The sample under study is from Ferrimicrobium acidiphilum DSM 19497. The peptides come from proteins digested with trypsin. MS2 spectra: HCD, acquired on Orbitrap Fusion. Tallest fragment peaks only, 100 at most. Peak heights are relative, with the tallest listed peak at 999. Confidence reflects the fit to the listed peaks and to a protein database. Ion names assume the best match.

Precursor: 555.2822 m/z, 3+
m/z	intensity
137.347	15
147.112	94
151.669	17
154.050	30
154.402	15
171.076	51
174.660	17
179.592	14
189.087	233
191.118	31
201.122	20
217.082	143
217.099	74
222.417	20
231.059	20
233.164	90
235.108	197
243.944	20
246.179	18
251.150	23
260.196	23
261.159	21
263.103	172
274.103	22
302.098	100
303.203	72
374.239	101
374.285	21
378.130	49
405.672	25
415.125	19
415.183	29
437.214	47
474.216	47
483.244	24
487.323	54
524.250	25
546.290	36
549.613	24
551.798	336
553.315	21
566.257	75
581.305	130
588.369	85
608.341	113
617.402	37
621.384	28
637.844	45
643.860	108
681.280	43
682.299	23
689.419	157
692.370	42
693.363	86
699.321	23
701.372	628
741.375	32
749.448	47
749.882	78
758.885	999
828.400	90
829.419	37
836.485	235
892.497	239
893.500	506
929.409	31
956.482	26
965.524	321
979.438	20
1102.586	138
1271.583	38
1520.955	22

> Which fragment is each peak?
y1 +K = 147.112 | y2 +V = 246.179 | y3 +G = 303.203 | y4 +A = 374.239 | y5 +I = 487.323 | y6 +T = 588.369 | y7 +T = 689.419 | y8 +F = 836.485 | y9 +E = 965.524 | y10 +H = 1102.586 | y10²⁺ = 551.798 | y11²⁺ +L = 608.341 | y12²⁺ +A = 643.860 | y13²⁺ +D = 701.372 | y14²⁺ +D = 758.885 | b2 +FD = 263.103 | b3 +D = 378.130 | y13-H2O²⁺ = 692.370 | y14-H2O²⁺ = 749.882 | b7-H2O²⁺ = 405.672 | a2 = 235.108 | precursor-NH3³⁺ = 549.613 | internal DD = 231.059 | internal LH = 251.150 | internal DDA = 302.098 | internal DDAL = 415.183 | internal DALH = 437.214

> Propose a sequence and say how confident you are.
FDDALHEFTTIAGVK
Estimated confidence: 0.99
Could also be: none found

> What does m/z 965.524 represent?
mz=965.524; ion=y9; description=the last 9 residues (EFTTIAGVK), charge 1+